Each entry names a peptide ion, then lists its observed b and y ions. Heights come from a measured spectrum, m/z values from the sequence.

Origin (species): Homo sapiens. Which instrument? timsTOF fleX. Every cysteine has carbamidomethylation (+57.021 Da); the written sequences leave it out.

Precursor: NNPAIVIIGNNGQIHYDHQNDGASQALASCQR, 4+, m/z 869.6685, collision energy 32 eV
229.093 52 b2
303.178 9 y2
397.183 100 b4
403.203 30 y7++
463.208 73 y3
510.267 70 b5
510.748 67 y9++
550.240 64 y4
609.336 70 b6
621.277 79 y5
722.420 75 b7
734.361 72 y6
753.342 92 y14++
805.398 53 y7
835.504 42 b8
859.952 56 b16++
892.525 61 b9
1020.489 27 y9
1178.528 9 y21++

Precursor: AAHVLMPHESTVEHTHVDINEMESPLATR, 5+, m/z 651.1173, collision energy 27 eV
143.081 5 b2
347.204 48 y3
387.211 63 y7++
460.288 31 y4
557.341 64 y5
574.274 18 y10++
587.787 77 b11++
637.322 45 b12++
644.373 100 y6
773.415 28 y7
806.393 23 y14++
904.456 41 y8
938.960 65 b17++
1033.498 22 y9
1174.558 27 b21++
1174.567 38 b11

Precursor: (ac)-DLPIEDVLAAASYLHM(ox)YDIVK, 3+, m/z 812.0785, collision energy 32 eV
481.266 58 b4
642.818 64 y10++
678.337 66 y11++
725.335 52 b6
749.374 59 y13++
784.391 100 y6
1079.562 46 b10
1355.666 30 y11

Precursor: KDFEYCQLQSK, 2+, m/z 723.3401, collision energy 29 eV
475.287 95 y4
683.304 83 b5
763.377 67 y6
926.440 100 y7
1055.483 37 y8
1084.477 16 b8
1202.551 12 y9
1317.578 29 y10